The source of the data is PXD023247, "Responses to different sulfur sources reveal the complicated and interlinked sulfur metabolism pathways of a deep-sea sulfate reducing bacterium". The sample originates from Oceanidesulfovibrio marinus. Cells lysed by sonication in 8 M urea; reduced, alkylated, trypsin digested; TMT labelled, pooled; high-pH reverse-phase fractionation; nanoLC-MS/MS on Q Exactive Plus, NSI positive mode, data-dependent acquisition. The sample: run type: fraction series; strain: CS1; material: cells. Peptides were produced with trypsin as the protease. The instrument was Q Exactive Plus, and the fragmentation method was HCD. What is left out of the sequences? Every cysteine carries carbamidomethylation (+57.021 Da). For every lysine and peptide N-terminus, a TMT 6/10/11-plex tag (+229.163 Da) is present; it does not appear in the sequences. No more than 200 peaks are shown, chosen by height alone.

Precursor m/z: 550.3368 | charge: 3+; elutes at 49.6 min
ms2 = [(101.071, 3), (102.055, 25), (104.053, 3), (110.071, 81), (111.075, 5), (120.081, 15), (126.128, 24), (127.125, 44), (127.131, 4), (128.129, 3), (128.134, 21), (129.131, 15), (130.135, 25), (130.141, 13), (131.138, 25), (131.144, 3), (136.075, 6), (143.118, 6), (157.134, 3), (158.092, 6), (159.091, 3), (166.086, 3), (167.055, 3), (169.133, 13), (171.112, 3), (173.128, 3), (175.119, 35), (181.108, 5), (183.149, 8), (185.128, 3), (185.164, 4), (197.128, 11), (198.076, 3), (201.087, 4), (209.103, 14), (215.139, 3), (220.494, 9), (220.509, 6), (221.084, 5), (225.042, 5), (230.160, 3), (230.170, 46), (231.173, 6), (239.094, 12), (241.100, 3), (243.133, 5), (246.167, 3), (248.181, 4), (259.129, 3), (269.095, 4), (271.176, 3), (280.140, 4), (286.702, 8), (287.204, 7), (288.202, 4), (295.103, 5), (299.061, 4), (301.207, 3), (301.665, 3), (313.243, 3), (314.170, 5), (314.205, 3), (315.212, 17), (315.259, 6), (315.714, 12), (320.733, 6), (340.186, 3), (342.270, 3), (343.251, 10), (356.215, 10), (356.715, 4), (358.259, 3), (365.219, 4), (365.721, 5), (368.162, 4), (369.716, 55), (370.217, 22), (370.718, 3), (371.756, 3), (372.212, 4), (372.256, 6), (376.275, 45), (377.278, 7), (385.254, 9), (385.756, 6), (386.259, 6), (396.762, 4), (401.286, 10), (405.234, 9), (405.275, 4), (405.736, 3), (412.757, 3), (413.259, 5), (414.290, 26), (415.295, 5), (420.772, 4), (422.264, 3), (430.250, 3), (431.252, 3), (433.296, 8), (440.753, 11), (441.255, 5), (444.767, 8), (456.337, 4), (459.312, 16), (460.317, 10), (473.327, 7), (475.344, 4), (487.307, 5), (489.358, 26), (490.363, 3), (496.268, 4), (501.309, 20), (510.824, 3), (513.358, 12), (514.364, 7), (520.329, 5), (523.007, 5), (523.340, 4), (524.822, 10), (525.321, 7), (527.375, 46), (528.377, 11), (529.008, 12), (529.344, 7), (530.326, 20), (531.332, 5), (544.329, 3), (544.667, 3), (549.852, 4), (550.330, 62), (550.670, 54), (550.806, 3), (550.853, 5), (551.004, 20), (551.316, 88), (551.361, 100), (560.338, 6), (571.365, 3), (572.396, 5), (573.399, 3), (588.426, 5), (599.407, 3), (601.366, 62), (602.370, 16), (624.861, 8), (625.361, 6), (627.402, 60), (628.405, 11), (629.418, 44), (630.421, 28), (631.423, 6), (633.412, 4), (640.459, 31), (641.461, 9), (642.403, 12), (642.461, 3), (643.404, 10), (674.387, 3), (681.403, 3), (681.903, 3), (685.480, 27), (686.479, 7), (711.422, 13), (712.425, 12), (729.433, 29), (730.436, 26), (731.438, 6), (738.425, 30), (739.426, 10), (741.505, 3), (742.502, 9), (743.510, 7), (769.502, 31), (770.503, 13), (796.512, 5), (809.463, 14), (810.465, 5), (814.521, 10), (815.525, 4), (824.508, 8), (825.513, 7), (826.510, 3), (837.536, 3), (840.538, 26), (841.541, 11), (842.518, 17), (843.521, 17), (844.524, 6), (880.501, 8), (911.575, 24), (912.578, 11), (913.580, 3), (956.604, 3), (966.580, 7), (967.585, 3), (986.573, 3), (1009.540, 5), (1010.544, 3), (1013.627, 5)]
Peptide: IALLEAAHAELLR
Est. probability: 99%
PTMs: only the fixed ones
Formula: C72[13C]4H130N19[15N]O20
Calculated mass: 1647.9875 Da
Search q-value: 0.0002
Protein: histidine kinase (DQK91_09425, A0A6P1ZGL3)
Residues: 119-131
Observed mass: 1647.989 Da
Residues whose order the peaks leave open: none
Assigned peaks: 102.055 is imm(E) | 110.071 is imm(H) | 111.075 is imm(H) 13C | 126.128 is tag reporter | 127.125 is tag reporter | 127.131 is tag reporter | 128.129 is tag reporter | 128.134 is tag reporter | 129.131 is tag reporter | 130.135 is tag reporter | 130.141 is tag reporter | 131.138 is tag reporter | 131.144 is tag reporter | 157.134 is internal AL-CO | 158.092 is y1-NH3 | 175.119 is y1 | 181.108 is internal AH-CO | 185.128 is internal AL | 201.087 is internal EA | 209.103 is internal AH | 215.139 is internal LE-CO | 230.170 is tag ion | 231.173 is tag ion 13C | 243.133 is internal LE | 271.176 is y2-NH3 | 280.140 is internal AAH | 288.202 is y2 | 314.170 is internal LEA | 315.259 is a1 | 343.251 is b1 | 356.215 is internal LLE | 369.716 is y6++ | 370.217 is y6++ 13C | 370.718 is y6++ 13C2 | 401.286 is y3 | 405.234 is y7++ | 405.736 is y7++ 13C | 414.290 is b2 | 415.295 is b2 13C | 440.753 is y8++ | 441.255 is y8++ 13C | 496.268 is y9-H2O++ | 524.822 is b8++ | 525.321 is b8++ 13C | 527.375 is b3 | 528.377 is b3 13C | 530.326 is y4 | 531.332 is y4 13C | 544.329 is prec-H2O+++ | 544.667 is prec-H2O+++ 13C | 560.338 is b9++ | 601.366 is y5 | 602.370 is y5 13C | 624.861 is b10++ | 625.361 is b10++ 13C | 640.459 is b4 | 641.461 is b4 13C | 642.461 is b4 13C2 | 681.403 is b11++ | 681.903 is b11++ 13C | 738.425 is y6 | 739.426 is y6 13C | 741.505 is a5 | 769.502 is b5 | 770.503 is b5 13C | 809.463 is y7 | 810.465 is y7 13C | 840.538 is b6 | 841.541 is b6 13C | 880.501 is y8 | 911.575 is b7 | 912.578 is b7 13C | 913.580 is b7 13C2 | 1009.540 is y9 | 1010.544 is y9 13C